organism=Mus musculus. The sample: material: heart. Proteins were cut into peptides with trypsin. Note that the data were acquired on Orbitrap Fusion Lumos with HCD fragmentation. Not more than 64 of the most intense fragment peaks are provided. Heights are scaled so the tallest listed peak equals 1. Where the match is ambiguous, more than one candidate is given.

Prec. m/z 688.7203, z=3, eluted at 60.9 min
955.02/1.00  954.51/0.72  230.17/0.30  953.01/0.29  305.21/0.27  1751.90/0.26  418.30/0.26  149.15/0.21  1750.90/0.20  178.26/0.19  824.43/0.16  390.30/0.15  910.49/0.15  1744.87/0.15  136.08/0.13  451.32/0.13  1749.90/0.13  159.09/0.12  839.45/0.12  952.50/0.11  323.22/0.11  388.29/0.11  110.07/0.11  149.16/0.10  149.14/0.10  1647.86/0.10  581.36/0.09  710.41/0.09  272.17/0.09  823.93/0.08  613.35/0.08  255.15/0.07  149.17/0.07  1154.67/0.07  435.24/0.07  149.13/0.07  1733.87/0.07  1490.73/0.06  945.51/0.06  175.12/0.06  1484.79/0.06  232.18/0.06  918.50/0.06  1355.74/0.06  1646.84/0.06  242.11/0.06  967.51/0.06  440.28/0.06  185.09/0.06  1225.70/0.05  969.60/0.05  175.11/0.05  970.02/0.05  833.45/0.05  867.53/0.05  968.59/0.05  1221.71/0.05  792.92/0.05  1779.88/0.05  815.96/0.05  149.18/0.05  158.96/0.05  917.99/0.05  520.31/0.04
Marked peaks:
y1: 175.12
y2: 272.17
y3: 435.24
y4: 867.53
y5: 968.59
y6: 1154.67
y7: 1225.70
y7(2+): 613.35
y10: 1646.84
y10(2+): 823.93
b1: 418.30
b2: 581.36
b3: 710.41
b4: 839.45
b5: 910.49
y2-NH3: 255.15
a1: 390.30
Y immonium: 136.08
W immonium: 159.09
cleaved tag: 305.21
y10(2+) iso1: 824.43
y5 iso1: 969.60
Assignment: [TMTpro]-IYEEAWTK[TMTpro]YPR, 0.99
PTMs: a TMTpro tag on the N-terminus and a TMTpro tag on K8
Molecular formula: C85[13C]14H148N18[15N]4O25
Calculated mass: 2063.1337 Da
Matched intensity: 29%
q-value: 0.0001
Precursor neutral mass: 2063.139 Da
Order taken from the database: none